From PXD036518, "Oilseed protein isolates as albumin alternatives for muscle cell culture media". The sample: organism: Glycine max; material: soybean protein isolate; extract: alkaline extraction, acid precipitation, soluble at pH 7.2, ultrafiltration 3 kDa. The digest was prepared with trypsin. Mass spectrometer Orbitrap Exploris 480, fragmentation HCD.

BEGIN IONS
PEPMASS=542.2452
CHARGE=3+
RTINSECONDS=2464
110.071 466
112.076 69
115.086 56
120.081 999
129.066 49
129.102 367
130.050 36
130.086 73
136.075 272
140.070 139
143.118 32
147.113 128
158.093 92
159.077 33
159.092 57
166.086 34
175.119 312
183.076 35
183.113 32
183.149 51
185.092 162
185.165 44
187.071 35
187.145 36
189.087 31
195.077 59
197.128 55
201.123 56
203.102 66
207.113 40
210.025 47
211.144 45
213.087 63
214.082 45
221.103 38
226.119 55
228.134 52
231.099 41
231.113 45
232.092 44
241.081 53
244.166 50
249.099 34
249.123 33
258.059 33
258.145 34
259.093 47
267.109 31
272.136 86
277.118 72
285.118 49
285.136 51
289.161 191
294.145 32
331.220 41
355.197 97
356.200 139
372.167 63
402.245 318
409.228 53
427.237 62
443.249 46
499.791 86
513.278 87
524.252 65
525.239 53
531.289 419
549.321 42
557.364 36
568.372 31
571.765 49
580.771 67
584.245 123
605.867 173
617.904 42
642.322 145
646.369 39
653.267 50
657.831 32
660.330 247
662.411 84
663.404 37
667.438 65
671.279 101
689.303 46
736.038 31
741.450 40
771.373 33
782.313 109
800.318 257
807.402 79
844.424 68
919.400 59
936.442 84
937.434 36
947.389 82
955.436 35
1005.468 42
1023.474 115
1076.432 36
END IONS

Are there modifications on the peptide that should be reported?
Modifications to report: none.

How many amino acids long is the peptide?
It has 13 residues.

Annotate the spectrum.
ion	m/z
immonium H	110.071
immonium F	120.081
y_1-17	158.093
y_1	175.119
internal-TS	189.087
a_2	203.102
b_2-18	213.087
internal-IN	228.134
b_2	231.099
internal-EE-18	241.081
internal-EF-28	249.123
internal-EE	259.093
y_2-17	272.136
internal-EF	277.118
internal-FH	285.136
y_2	289.161
internal-SFH	372.167
y_3	402.245
y_4-18	513.278
y_4	531.289
y_9-18^2	571.765
y_9^2	580.771
b_5-18	584.245
y_5-18	642.322
y_5	660.330
b_6-18	671.279
b_7-18	800.318
y_6	807.402
y_7	936.442
b_8-18	947.389
y_8-18	1005.468
y_8	1023.474
b_9-18	1076.432

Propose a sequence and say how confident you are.
ETSFHSEFEEINR (confidence 99%)

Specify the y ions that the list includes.
y1, y2, y3, y4, y5, y6, y7, y8 and y9.

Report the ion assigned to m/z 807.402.
The peak at m/z 807.402 is the ion y_6, which here means the last 6 residues (FEEINR), charge 1+.

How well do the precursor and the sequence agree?
Theory gives m/z 542.2461; the error is then -1.7 ppm.